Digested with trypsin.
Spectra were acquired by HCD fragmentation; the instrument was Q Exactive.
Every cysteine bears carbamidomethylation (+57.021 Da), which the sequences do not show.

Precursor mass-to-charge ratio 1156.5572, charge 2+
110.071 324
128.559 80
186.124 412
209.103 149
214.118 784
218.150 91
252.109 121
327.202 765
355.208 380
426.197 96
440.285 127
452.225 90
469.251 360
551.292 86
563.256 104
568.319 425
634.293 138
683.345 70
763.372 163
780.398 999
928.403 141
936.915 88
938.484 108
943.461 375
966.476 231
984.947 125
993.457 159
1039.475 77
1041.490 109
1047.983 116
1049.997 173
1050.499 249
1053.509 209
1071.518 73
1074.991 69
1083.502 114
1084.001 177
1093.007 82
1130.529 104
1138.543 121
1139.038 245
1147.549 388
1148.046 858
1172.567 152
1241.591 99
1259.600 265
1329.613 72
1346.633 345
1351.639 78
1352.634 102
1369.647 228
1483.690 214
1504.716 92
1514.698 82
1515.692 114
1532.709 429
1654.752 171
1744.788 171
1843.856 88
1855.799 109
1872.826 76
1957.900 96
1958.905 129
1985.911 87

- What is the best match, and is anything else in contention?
  - NVIIW[+31.9898]GNHSSTQYPDVNHAK [90%]

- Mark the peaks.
  110.071 [H immonium] | 186.124 [a2] | 209.103 [internal HA] | 214.118 [b2] | 218.150 [y2] | 252.109 [internal NH] | 327.202 [b3] | 355.208 [y3] | 426.197 [internal PDVN] | 440.285 [b4] | 452.225 [y4-NH3] | 469.251 [y4] | 551.292 [y5-NH3] | 563.256 [internal PDVNH] | 568.319 [y5] | 634.293 [internal PDVNHA] | 683.345 [y6] | 763.372 [y7-NH3] | 780.398 [y7] | 928.403 [y16-NH3^2] | 936.915 [y16^2] | 938.484 [a8] | 943.461 [y8] | 966.476 [b8] | 984.947 [y17-NH3^2] | 993.457 [y17^2] | 1039.475 [b18-NH3^2] | 1041.490 [y18-NH3^2] | 1047.983 [b18^2] | 1049.997 [y18^2] | 1050.499 [y18^2 M+1] | 1053.509 [b9] | 1071.518 [y9] | 1074.991 [b19-NH3^2] | 1083.502 [b19^2] | 1084.001 [b19^2 M+1] | 1147.549 [precursor-H2O^2] | 1148.046 [precursor-NH3^2] | 1172.567 [y10] | 1241.591 [b11] | 1259.600 [y11] | 1329.613 [y12-NH3] | 1346.633 [y12] | 1351.639 [b12-H2O] | 1352.634 [b12-H2O M+1] | 1369.647 [b12] | 1483.690 [y13] | 1504.716 [a13] | 1514.698 [b13-H2O] | 1515.692 [b13-NH3] | 1532.709 [b13] | 1654.752 [y15] | 1744.788 [b15] | 1843.856 [b16] | 1855.799 [y16-NH3] | 1872.826 [y16] | 1957.900 [b17] | 1958.905 [b17 M+1] | 1985.911 [y17]

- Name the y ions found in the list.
  y2, y3, y4, y5, y6, y7, y8, y9, y10, y11, y12, y13, y15, y16, y17 and y18.